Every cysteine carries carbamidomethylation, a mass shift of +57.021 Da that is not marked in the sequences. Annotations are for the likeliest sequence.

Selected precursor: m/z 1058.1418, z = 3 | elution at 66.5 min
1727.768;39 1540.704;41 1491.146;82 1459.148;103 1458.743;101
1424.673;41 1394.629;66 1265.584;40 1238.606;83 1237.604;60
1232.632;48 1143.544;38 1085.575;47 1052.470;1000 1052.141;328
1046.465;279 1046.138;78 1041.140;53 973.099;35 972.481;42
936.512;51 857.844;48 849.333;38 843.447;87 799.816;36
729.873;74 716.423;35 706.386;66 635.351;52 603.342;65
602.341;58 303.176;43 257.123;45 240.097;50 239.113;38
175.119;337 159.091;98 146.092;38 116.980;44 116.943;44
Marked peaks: 175.119 = y1, 635.351 = y5, 706.386 = y6, 843.447 = y7, 972.481 = y8, 1085.575 = y9, 1232.632 = y10, 1458.743 = y12, 729.873 = y12^2, 257.123 = b2, 239.113 = b2-18, 240.097 = b2-17, 1491.146 = b27-17^2, 1052.141 = p-18^3, 1052.470 = p-17^3
Peptide matches:
* QQEEENEGGSILSGFAPEFLEHAFVVDR plus a calcium ion in place of two protons (+37.947 Da), site not determined: 40%
Observed mass: 3171.404 Da

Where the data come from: Experimental condition: organism: Glycine max; material: soybean protein isolate; extract: alkaline extraction, acid precipitation, soluble at pH 7.2, ultrafiltration 3 kDa. The protease used was trypsin. Which instrument and fragmentation? Orbitrap Exploris 480 and HCD.